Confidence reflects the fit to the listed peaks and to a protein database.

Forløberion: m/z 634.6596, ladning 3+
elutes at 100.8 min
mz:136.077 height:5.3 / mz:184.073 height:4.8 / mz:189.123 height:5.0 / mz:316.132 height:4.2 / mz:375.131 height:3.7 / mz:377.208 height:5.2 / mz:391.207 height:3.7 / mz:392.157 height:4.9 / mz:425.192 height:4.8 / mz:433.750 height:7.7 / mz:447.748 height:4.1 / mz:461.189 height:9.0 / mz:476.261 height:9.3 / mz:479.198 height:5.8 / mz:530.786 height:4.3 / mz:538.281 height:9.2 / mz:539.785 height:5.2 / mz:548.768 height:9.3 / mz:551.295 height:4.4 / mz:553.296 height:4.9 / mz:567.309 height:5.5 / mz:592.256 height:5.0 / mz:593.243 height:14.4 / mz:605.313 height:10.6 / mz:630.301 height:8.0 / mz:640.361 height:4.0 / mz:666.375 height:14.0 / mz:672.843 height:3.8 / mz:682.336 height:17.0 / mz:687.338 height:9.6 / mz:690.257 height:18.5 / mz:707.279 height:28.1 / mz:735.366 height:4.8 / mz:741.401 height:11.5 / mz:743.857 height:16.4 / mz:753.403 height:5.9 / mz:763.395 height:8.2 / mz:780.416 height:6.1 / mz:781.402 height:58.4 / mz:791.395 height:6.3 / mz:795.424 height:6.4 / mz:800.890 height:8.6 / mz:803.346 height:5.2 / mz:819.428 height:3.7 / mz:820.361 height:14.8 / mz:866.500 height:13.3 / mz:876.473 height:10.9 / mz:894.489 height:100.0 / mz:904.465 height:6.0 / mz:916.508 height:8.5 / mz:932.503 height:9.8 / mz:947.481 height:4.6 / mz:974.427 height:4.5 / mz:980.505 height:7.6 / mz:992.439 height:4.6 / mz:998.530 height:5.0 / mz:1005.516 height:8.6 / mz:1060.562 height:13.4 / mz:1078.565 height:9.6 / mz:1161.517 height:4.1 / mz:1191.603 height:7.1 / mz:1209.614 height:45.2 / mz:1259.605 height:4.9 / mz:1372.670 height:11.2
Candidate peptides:
  DLKHGMVIPSMYNNLGL (near certain, 99%)
Formula: C84H136N22O24S2; Precursor mass error: +1.6 ppm; Bonds covered: 10 of 16; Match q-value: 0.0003; Protein's organism: Mus musculus; Order not fixed by the main ion series: D1-G5, P9-S10, G16-L17
Peaks accounted for: b8 894.489, b7 781.402, b11 1209.614, int. PSMYNN 707.279, b6 682.336, b13²⁺ 743.857, int. PSMYN 593.243, b10-H2O 1060.562, b12 1372.670, b8-H2O 876.473, b11²⁺ 605.313, b10 1078.565, b4-H2O 476.261, b14²⁺ 800.890, b7-H2O 763.395, b11-H2O 1191.603, int. PSMY 479.198, immonium Y 136.077, b10²⁺ 539.785, y2 189.123, int. YNN 392.157, b5 551.295, b10-H2O²⁺ 530.786, int. PSM 316.132, b8²⁺ 447.748, b7²⁺ 391.207

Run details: This one is from Mus musculus. Sample details: strain: CBB6F1; material: mandible (dentary); genotype: wild type; treatment: post-mortem at 21 °C; time: 24 h post-mortem. Cleaved with trypsin. Measured on Q Exactive.